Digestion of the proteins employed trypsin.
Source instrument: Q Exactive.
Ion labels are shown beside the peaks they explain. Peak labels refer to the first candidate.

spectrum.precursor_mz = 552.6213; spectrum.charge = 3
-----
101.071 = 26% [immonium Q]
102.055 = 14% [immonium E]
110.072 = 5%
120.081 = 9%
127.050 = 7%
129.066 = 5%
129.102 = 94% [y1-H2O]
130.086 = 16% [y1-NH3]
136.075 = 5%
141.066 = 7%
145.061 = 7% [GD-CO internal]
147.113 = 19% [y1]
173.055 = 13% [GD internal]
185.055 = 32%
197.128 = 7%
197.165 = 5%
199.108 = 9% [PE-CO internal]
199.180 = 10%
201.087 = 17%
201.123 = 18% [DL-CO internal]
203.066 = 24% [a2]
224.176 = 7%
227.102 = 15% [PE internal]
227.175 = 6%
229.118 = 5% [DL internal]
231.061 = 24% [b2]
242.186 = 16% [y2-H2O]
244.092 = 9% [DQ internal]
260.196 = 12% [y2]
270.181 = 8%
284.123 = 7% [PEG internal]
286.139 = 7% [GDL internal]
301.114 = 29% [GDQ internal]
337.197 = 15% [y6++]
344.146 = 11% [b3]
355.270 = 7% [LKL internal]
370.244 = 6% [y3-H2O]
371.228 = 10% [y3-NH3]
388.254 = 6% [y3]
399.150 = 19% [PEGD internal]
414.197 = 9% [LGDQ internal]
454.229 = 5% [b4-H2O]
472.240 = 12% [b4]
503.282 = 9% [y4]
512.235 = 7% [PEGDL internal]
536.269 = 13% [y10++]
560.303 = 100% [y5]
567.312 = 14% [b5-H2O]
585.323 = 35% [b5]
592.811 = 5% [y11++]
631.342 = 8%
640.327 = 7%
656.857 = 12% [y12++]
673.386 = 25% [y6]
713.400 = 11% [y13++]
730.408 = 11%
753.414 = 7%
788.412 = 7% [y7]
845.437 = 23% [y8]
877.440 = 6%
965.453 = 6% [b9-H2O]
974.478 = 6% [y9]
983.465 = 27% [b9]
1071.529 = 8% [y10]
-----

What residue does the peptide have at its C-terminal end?
It is lysine (K).

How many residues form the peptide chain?
Length: 15 residues.

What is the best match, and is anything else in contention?
1. DDLKLPEGDLGDQIK | secure

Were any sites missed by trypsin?
The count is 1, after K4.